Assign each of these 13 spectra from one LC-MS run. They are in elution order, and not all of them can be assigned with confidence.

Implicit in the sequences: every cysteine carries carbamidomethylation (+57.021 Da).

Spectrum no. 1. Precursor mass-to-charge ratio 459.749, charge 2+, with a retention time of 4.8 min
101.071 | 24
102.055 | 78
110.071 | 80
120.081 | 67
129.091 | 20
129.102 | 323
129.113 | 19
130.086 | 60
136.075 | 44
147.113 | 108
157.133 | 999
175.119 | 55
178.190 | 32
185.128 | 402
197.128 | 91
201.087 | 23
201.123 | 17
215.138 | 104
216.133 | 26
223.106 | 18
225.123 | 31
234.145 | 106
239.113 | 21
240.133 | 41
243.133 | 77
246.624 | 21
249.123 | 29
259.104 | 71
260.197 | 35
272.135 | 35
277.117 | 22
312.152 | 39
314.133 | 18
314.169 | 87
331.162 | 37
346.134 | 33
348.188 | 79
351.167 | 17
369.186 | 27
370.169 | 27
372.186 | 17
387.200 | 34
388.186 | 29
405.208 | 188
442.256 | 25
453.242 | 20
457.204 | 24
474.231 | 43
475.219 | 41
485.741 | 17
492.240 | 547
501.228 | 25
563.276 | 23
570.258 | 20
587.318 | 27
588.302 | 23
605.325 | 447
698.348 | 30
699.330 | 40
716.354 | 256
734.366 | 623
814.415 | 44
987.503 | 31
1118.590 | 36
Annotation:
ion	m/z
y1+ +K	147.113
y2+ +S	234.145
y3+ +N	348.188
y4+ +G	405.208
y5+ +S	492.240
y5++	246.624
y6+ +L	605.325
y7+ +E	734.366
b2+ +AL	185.128
b3+ +E	314.169
y1-H2O+	129.102
y1-NH3+	130.086
y2-H2O+	216.133
y3-NH3+	331.162
y4-H2O+	387.200
y4-NH3+	388.186
y5-H2O+	474.231
y5-NH3+	475.219
y6-H2O+	587.318
y6-NH3+	588.302
y7-H2O+	716.354
a2+	157.133
int LS	201.123
int LE-CO	215.138
int LE-H2O	225.123
int LE	243.133
int SGN	259.104
int SGNS	346.134
int LSGN	372.186
imm(E)	102.055
Assignment: ALELSGNSK
Match probability: 0.99
Lower-ranked matches: n/a
Elemental formula: C38H67N11O15
Calculated mass: 917.4818 Da
Bonds covered: 7 of 8
Residues the ladder does not order: A1-L2

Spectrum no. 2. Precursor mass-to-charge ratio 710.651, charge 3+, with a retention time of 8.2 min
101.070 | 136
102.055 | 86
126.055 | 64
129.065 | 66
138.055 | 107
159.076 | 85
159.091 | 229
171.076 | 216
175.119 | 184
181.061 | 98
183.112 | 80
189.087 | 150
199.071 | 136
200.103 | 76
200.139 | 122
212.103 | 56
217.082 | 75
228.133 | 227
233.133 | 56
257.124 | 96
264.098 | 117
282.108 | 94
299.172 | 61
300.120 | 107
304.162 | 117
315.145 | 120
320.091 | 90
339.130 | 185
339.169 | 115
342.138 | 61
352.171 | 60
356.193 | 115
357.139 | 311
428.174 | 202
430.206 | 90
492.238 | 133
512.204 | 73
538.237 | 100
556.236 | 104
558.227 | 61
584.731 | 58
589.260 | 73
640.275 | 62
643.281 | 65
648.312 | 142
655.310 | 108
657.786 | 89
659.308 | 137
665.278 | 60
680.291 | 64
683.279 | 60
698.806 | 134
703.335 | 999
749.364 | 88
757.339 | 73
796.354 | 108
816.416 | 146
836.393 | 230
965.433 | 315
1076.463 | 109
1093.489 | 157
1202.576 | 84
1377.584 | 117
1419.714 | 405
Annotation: none
Assignment: no confident match

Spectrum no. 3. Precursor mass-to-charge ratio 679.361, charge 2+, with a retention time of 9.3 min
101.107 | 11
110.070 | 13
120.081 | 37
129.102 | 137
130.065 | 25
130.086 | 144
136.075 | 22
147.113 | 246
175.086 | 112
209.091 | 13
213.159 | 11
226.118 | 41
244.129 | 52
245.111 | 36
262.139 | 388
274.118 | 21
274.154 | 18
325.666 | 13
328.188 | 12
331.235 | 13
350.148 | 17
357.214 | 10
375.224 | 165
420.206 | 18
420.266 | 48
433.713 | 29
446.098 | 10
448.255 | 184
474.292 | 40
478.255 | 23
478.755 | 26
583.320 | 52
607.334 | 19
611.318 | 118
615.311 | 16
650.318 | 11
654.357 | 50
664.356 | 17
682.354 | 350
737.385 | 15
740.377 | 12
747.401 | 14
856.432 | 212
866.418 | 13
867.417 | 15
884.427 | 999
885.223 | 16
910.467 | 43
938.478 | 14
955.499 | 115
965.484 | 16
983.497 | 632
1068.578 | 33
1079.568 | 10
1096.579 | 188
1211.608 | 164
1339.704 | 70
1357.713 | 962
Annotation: none
Assignment: unidentified

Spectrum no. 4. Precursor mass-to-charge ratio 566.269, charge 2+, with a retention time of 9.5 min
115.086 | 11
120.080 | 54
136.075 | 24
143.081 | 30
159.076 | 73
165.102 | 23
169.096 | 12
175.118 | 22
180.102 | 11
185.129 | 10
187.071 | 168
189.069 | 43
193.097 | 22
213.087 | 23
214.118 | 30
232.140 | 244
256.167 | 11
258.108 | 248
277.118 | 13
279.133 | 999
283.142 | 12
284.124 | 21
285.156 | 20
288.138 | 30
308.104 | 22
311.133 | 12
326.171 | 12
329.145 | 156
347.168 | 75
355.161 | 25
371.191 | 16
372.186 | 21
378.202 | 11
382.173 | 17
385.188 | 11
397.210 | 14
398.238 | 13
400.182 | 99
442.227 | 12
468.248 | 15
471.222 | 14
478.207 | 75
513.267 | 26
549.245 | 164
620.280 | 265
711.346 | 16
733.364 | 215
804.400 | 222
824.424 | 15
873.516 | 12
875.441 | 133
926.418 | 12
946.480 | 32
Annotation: none
Assignment: not identified

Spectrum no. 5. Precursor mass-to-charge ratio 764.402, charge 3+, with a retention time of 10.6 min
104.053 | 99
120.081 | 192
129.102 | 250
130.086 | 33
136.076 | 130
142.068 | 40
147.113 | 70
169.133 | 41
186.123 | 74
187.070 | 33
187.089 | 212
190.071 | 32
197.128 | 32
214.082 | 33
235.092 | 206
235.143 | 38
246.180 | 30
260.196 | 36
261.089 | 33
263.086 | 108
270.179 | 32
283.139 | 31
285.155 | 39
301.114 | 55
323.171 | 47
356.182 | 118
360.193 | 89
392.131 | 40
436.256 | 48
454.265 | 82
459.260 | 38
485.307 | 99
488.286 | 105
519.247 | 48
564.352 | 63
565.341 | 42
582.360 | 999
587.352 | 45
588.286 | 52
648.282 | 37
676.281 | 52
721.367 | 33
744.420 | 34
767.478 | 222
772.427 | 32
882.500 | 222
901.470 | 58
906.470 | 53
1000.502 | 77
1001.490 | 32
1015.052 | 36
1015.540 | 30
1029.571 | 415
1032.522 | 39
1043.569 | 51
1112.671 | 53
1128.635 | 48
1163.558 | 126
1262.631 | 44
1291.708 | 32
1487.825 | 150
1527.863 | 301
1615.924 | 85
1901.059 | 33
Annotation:
ion	m/z
y1+ +K	147.113
y2+ +L	260.196
y4+ +PQ	485.307
y5+ +P	582.360
y7+ +GK	767.478
y8+ +D	882.500
y9+ +F	1029.571
y10+ +V	1128.635
y11+ +Y	1291.708
y13+ +PV	1487.825
y13++	744.420
y14+ +K	1615.924
y18++	1015.052
b2+ +MM	263.086
b3+ +E	392.131
b6+ +NGI	676.281
b9+ +KPV	1000.502
b10+ +Y	1163.558
b11+ +V	1262.631
y1-H2O+	129.102
y1-NH3+	130.086
y5-NH3+	565.341
a2+	235.092
a6+	648.282
int PV-CO	169.133
int GK	186.123
int PV	197.128
int ME	261.089
int NGI	285.155
int ENG	301.114
int PPQ	323.171
int PVY	360.193
int PPQL	436.256
int PVYV	459.260
int KPVY	488.286
imm(M)	104.053
imm(F)	120.081
imm(Y)	136.076
Assignment: MMENGIKPVYVFDGKPPQLK
Match probability: 0.99
Lower-ranked matches: n/a
Elemental formula: C105H167N25O28S2
Calculated mass: 2290.1854 Da
Bonds covered: 13 of 19
Residues the ladder does not order: N4-I6, P8-V9, G14-K15, P17-Q18

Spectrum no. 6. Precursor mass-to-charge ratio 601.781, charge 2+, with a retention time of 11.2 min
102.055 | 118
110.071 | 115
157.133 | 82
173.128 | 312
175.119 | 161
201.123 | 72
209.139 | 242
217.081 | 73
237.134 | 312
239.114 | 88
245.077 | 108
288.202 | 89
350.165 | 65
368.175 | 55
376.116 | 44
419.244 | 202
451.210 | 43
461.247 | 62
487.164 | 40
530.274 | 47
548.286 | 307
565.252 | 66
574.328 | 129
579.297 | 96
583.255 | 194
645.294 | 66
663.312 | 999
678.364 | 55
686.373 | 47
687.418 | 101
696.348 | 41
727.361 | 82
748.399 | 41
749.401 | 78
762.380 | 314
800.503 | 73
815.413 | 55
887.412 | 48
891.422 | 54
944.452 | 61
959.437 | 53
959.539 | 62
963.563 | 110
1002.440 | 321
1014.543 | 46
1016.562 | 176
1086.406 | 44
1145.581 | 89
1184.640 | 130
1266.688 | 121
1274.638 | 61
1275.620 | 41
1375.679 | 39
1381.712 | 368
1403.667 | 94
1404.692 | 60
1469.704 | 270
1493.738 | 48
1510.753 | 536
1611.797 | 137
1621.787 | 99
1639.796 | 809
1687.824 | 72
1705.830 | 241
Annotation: none
Assignment: unknown

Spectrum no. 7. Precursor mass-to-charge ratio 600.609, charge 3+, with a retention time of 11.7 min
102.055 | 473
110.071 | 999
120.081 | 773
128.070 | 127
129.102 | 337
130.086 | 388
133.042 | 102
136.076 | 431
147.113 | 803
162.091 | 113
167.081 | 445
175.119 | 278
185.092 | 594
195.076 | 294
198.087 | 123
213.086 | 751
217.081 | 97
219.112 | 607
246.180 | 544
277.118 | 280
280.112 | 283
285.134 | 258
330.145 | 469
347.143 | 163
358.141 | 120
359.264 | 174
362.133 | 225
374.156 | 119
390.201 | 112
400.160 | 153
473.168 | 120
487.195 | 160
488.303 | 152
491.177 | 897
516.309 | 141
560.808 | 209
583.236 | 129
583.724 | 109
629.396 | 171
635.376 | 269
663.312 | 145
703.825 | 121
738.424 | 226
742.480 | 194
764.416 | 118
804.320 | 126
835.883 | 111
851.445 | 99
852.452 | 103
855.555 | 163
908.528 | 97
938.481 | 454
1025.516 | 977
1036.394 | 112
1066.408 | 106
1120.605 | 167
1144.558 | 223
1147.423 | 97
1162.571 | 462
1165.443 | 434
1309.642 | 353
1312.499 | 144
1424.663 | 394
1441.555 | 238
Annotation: none
Assignment: unknown

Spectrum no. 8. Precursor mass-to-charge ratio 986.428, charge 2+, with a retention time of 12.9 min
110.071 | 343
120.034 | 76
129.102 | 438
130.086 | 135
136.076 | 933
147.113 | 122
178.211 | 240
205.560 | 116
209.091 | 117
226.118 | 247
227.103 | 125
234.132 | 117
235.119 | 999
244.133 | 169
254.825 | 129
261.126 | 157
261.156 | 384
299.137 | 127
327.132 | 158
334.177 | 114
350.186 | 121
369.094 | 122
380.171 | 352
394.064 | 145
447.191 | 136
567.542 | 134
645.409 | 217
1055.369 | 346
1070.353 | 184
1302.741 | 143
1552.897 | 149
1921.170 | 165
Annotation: none
Assignment: not identified

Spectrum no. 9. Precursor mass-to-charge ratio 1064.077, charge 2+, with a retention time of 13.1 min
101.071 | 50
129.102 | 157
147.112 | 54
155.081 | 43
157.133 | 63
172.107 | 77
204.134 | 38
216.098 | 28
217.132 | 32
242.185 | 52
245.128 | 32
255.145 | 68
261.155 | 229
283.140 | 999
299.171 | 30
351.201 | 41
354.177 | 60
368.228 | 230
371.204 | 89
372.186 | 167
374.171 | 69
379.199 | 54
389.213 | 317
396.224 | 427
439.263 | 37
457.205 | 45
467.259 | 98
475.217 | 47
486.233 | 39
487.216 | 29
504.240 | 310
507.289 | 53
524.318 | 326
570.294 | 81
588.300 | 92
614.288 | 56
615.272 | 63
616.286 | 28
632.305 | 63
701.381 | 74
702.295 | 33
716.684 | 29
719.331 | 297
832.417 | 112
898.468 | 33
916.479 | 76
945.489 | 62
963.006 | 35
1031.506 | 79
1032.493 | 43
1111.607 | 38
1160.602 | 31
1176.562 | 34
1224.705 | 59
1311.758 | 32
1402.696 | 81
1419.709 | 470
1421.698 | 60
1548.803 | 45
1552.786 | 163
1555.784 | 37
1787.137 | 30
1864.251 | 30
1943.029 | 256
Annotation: none
Assignment: unidentified

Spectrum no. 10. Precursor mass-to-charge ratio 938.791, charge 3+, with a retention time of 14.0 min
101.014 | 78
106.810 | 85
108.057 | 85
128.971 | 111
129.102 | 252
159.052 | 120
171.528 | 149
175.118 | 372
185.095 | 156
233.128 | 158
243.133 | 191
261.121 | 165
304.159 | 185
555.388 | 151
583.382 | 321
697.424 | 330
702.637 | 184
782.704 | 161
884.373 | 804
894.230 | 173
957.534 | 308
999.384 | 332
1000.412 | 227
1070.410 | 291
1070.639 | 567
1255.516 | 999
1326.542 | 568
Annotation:
ion	m/z
y1+ +R	175.118
y2+ +E	304.159
y6+	884.373
y7+ +D	999.384
y11+	1255.516
y12+ +A	1326.542
b5+	583.382
b6+ +N	697.424
b8+ +PY	957.534
b9+ +L	1070.639
a5+	555.388
int PY-CO	233.128
int IE	243.133
int PY	261.121
Assignment: KVIEINPYLLGTM(+15.99)AGGAADCSFWER
Match probability: 0.90
Lower-ranked matches: n/a
Elemental formula: C125H192N32O38S2
Calculated mass: 2813.3517 Da
Bonds covered: 10 of 24
Residues the ladder does not order: K1-I5, P7-Y8, L10-M13, G15-A18, C20-W23

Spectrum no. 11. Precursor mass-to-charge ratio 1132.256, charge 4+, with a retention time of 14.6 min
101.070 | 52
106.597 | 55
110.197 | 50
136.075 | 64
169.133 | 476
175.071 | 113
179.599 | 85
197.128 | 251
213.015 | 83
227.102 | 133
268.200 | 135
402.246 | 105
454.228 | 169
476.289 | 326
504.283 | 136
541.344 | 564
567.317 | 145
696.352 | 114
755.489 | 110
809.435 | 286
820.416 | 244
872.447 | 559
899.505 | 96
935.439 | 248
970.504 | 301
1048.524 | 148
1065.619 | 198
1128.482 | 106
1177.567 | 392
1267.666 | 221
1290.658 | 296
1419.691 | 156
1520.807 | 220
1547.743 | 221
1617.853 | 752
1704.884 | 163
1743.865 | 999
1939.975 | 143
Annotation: none
Assignment: unassigned

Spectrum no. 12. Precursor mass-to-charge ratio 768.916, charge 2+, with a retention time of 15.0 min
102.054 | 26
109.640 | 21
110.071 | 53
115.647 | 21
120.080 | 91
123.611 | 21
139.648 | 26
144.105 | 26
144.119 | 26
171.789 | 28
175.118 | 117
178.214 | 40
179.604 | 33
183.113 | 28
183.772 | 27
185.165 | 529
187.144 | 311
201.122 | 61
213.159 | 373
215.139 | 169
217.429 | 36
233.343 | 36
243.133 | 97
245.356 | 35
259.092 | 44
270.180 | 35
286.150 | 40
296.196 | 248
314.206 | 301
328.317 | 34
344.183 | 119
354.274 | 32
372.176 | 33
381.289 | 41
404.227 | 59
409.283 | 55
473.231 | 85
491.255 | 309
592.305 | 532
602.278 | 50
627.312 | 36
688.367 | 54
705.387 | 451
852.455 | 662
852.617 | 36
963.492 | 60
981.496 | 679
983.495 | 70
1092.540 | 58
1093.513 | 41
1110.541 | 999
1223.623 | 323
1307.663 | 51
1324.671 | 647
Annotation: none
Assignment: none found

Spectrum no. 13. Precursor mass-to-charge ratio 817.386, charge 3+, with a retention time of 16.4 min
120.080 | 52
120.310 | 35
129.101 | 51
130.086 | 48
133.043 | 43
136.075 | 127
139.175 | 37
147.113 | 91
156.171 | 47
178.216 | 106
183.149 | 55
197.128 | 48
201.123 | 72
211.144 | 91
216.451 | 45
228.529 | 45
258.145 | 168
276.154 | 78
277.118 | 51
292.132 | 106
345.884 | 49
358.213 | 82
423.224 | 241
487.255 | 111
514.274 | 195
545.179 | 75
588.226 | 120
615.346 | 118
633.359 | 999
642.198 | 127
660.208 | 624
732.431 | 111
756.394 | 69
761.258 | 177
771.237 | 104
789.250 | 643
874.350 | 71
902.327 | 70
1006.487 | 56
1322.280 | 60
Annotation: none
Assignment: unidentified

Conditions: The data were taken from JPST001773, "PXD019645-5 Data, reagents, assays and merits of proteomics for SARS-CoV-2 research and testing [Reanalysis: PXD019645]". Proteolytic enzyme: trypsin. Mass spectrometer used: Orbitrap Fusion Lumos.